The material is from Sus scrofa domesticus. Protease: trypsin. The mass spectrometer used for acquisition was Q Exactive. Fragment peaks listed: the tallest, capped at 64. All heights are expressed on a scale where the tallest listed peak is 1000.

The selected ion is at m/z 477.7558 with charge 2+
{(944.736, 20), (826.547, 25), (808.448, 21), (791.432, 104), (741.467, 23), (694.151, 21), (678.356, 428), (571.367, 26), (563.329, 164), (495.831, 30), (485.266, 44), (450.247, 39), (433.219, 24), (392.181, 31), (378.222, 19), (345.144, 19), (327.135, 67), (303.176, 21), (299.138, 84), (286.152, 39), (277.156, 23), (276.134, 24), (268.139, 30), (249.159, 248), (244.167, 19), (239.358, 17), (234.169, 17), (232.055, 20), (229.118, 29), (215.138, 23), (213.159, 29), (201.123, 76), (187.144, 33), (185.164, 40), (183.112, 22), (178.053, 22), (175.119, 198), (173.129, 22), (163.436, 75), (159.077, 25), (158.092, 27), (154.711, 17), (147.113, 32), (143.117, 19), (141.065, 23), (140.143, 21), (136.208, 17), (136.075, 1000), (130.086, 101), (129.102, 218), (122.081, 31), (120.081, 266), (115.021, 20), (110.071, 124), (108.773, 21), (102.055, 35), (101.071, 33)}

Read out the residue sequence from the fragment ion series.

Precursor at m/z 477.7558 and 2+, hence neutral mass 953.497 Da.

y series, read from the C-terminus, beginning at water plus a proton (19.018):
y1 175.119: +156.101 = R
y2 303.176: +128.057 = Q
y3 450.247: +147.071 = F
y4 563.329: +113.082 = L/I
y5 678.356: +115.027 = D
y6 791.432: +113.076 = L/I
Last y ion to MH+: 163.07 = Y

The b-ion series, read from the N-terminus, with a start of 1.007 (one proton):
b2 277.156: +276.149 = a gap, perhaps L/I + Y
b3 392.181: +115.025 = D

The peptide that matches is YLDLFQR, with a calculated mass of 953.497 Da. Caveat: nothing in these steps tells L from I.

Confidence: confident, 99%
Fragment matches: imm(Y) 136.075, y5 678.356, imm(F) 120.081, a2 249.159, y1 175.119, y4 563.329, y6 791.432, internal LD-CO 201.123, y3 450.247, y2-NH3 286.152, imm(Q) 101.071, b3 392.181, internal LD 229.118, y1-NH3 158.092, y3-NH3 433.219, internal FQ 276.134, b2 277.156, y2 303.176